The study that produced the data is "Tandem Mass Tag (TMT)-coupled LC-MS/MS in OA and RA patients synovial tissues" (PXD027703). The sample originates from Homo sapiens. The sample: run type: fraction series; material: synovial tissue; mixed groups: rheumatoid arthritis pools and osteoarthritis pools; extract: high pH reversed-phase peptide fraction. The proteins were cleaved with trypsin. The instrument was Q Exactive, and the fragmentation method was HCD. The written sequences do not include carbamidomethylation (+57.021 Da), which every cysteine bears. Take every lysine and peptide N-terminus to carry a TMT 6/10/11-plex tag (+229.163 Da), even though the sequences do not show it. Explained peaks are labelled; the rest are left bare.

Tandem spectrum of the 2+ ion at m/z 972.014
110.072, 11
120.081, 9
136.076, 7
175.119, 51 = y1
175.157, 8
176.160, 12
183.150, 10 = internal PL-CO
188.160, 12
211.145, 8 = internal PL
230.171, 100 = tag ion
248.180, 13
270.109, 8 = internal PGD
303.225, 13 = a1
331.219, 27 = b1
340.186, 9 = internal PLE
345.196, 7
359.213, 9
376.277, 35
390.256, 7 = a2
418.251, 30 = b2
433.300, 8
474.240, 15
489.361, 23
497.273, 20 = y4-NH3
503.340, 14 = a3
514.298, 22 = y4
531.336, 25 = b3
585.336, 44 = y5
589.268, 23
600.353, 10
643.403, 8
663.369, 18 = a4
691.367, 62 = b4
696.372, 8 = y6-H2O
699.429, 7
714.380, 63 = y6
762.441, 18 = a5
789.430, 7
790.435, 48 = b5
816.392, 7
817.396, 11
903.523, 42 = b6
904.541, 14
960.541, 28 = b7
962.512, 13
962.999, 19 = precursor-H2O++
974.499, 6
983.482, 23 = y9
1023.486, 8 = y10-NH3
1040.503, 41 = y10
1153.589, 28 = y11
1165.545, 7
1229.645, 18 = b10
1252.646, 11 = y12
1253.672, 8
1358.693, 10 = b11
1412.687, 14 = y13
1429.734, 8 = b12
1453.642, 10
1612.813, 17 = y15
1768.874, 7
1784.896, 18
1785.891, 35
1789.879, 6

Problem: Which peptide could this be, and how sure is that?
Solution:
1. TSLCVLGPGDEAPLER (confidence 0.99)

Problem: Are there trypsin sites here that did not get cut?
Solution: None present.

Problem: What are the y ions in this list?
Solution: y1, y4, y5, y6, y9, y10, y11, y12, y13 and y15.

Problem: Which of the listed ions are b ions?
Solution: b1, b2, b3, b4, b5, b6, b7, b10, b11 and b12.

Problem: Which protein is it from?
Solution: Dysferlin (DYSF, O75923), residues 339 to 354.